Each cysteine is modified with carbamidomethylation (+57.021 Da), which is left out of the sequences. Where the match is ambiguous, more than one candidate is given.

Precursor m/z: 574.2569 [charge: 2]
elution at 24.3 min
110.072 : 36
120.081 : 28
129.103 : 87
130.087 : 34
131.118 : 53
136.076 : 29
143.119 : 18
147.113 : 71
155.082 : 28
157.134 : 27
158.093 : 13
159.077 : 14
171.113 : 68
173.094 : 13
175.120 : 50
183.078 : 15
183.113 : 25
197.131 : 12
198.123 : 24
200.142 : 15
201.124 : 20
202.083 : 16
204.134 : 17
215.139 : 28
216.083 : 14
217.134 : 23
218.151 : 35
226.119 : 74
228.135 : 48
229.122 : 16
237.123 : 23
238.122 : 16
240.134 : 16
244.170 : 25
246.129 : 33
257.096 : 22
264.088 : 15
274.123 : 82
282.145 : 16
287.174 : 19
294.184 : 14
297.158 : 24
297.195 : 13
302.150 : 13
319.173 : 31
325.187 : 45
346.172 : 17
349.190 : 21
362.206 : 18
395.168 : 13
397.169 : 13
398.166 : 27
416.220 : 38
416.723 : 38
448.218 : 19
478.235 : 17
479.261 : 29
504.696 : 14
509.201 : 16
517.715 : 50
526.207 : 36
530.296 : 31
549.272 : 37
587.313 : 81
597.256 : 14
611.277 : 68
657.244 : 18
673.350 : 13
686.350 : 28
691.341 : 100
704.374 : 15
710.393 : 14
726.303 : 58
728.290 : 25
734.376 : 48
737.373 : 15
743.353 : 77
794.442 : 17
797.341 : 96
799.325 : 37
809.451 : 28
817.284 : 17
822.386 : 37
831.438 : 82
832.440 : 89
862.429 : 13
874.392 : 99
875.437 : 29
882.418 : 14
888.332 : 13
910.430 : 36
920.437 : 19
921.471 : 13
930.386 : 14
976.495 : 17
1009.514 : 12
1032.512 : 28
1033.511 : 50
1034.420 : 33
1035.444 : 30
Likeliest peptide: LCMGHAEMAK (prob. 99%)
Formula: C46H78N14O14S3
Calculated monoisotopic mass: 1146.4984 Da
Mass error: +0.7 ppm
Explained intensity: 25%
Species: Bos taurus
Observed mass: 1146.499 Da
Residues whose order the peaks leave open: G4-H5
Assignments: 147.113 y1 | 218.151 y2 | 349.190 y3 | 478.235 y4 | 549.272 y5 | 743.353 y7 | 874.392 y8 | 1034.420 y9 | 517.715 y9(2+) | 274.123 b2 | 799.325 b7 | 129.103 y1-H2O | 130.087 y1-NH3 | 201.124 y2-NH3 | 509.201 y9-NH3(2+) | 246.129 a2 | 395.168 internal GHAE | 397.169 internal MGHA | 110.072 imm H

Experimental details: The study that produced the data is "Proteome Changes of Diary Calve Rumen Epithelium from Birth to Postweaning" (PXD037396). The sample originates from Bos taurus. The proteins had been digested by trypsin. Instrument = Q Exactive HF; fragmentation = HCD.